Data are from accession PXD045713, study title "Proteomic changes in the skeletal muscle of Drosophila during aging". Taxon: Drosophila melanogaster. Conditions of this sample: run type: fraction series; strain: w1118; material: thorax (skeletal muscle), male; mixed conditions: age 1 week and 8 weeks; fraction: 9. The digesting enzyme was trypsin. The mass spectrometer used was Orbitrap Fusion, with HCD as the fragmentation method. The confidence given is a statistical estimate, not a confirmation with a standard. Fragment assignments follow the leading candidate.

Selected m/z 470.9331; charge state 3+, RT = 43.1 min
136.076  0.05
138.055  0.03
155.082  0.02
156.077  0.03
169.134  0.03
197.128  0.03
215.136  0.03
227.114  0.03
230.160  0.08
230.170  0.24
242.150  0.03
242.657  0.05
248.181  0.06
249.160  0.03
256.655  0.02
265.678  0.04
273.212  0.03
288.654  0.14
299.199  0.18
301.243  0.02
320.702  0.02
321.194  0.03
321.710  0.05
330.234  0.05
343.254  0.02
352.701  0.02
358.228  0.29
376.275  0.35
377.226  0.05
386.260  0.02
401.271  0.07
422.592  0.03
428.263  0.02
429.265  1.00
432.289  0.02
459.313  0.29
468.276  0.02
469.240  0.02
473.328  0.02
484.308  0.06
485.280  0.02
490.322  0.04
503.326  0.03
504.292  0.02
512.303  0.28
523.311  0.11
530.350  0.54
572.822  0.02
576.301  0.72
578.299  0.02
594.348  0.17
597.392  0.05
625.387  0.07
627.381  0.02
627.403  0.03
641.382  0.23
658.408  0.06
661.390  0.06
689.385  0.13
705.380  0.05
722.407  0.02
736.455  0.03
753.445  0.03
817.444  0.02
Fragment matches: y(1) +K(tmt) (376.275); y(2) +M(ox) (523.311); y(3) +A (594.348); y(4) +Q (722.407); b(1) +(tmt)-Q (358.228); b(2) +A (429.265); b(3) +M(ox) (576.301); b(4) +L (689.385); b(5) +Q (817.444); y(2)-CH4SO (459.313); y(3)-CH4SO (530.350); y(4)-CH4SO (658.408); y(4)-NH3 (705.380); b(3)-CH4SO (512.303); b(4)-CH4SO (625.387); b(5)-CH4SO (753.445); a(1) (330.234); a(2) (401.271); a(4) (661.390); internal LQ (242.150); cleaved tag (230.170)
Candidate: (tmt)-QAM(ox)LQAM(ox)K(tmt)
Match probability: 99%
Other candidates: none
Modifications: a TMT 6/10/11-plex tag on the N-terminus, oxidation on M3, oxidation on M7 and a TMT 6/10/11-plex tag on K8 | Theoretical neutral mass: 1409.7776 Da | Intensity explained: 72% | Backbone bonds with an ion: 7 of 7 | Observed mass: 1409.777 Da | Order not shown by the fragments: none